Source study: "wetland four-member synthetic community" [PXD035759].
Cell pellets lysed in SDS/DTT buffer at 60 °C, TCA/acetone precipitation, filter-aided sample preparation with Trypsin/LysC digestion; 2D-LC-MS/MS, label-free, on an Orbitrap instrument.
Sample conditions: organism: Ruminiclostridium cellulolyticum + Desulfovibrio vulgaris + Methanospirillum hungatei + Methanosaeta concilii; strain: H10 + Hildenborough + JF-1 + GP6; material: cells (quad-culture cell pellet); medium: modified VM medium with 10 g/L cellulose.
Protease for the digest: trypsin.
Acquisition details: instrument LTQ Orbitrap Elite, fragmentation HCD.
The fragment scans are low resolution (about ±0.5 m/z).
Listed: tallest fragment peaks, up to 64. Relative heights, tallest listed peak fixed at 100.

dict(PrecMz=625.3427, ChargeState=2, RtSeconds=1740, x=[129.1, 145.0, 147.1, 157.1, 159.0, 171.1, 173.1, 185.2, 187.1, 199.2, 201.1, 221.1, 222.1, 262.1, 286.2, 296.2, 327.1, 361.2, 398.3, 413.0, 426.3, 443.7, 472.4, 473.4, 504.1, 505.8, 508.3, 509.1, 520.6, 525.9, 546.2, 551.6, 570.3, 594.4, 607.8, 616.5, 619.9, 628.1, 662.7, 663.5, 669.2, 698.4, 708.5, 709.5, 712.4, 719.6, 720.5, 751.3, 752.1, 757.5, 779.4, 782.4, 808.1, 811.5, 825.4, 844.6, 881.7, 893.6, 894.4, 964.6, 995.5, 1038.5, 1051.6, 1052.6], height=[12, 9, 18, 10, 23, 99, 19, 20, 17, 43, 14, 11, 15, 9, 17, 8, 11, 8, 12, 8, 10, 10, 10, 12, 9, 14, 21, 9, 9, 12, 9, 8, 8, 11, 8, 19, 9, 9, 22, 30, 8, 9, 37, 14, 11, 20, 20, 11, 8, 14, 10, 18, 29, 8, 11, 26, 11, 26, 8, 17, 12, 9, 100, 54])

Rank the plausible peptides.
VVSANASIFVDK
Conf.: almost certain

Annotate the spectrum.
m/z 129.1: y1-H2O
m/z 147.1: y1
m/z 171.1: a2
m/z 199.2: b2
m/z 262.1: y2
m/z 286.2: b3
m/z 361.2: y3
m/z 508.3: y4
m/z 509.1: y4 iso1
m/z 616.5: precursor-H2O++
m/z 708.5: y6
m/z 709.5: y6 iso1
m/z 779.4: y7
m/z 893.6: y8
m/z 894.4: y8 iso1
m/z 964.6: y9
m/z 1051.6: y10
m/z 1052.6: y10 iso1

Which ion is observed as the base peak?
m/z 1051.6 is labelled y10, which refers to the last 10 residues (SANASIFVDK), charge 1+.

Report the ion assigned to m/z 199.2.
m/z 199.2 is assigned as b2, that is, the first 2 residues (VV), charge 1+.